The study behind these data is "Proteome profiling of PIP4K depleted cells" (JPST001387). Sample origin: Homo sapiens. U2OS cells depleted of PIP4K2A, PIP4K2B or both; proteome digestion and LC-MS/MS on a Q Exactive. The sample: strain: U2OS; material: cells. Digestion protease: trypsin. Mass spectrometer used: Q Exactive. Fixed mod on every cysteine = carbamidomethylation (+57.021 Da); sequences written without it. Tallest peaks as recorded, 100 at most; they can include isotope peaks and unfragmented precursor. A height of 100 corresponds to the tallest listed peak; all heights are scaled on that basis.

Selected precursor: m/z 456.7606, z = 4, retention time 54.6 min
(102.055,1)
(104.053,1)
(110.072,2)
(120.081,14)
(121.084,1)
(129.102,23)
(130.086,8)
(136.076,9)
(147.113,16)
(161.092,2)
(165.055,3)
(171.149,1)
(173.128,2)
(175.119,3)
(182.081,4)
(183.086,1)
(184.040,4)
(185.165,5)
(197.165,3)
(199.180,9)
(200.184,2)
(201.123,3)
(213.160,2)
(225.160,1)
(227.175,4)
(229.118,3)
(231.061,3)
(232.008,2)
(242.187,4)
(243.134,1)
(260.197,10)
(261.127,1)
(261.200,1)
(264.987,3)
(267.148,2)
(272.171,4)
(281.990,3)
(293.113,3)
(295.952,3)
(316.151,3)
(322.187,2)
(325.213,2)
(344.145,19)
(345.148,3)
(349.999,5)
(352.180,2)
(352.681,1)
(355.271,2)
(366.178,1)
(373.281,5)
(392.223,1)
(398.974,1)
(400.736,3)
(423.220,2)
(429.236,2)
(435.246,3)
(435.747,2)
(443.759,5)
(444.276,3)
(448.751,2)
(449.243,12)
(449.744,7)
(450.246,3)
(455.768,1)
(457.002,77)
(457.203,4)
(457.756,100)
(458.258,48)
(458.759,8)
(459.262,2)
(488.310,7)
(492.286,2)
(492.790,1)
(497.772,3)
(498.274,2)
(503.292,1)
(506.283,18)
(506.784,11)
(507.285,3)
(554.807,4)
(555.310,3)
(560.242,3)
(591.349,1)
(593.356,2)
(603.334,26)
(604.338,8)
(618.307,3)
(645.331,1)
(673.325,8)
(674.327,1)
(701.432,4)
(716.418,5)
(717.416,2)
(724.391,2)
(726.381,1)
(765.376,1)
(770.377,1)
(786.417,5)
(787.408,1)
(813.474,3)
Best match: KLLSSDRNPPIDDLIK [firm, 99%]
Elemental formula: C80H138N22O26
Calculated mass: 1823.0153 Da
Bonds covered: 10 of 15
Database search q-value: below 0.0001
Order not fixed by the main ion series: K1-L2, S4-R7, N8-P9
Fragment assignments:
ion	m/z
y1	147.11
y2	260.20
y3	373.28
y4	488.31
y5	603.33
y6	716.42
y7	813.47
b2	242.19
b3	355.27
b7++	400.74
b9++	506.28
b10++	554.81
b13++	726.38
y1-H2O	129.10
y1-NH3	130.09
b2-NH3	225.16
b7-NH3++	392.22
b8-H2O++	448.75
b8-NH3++	449.24
b9-NH3++	497.77
int. IDD	344.15
int. PPID	423.22
y2 M+1	261.20
int. IDD M+1	345.15
b8-NH3++ M+1	449.74
b8-NH3++ M+2	450.25
b9-NH3++ M+1	498.27
b9++ M+1	506.78
b9++ M+2	507.29
b10++ M+1	555.31
y5 M+1	604.34
y6 M+1	717.42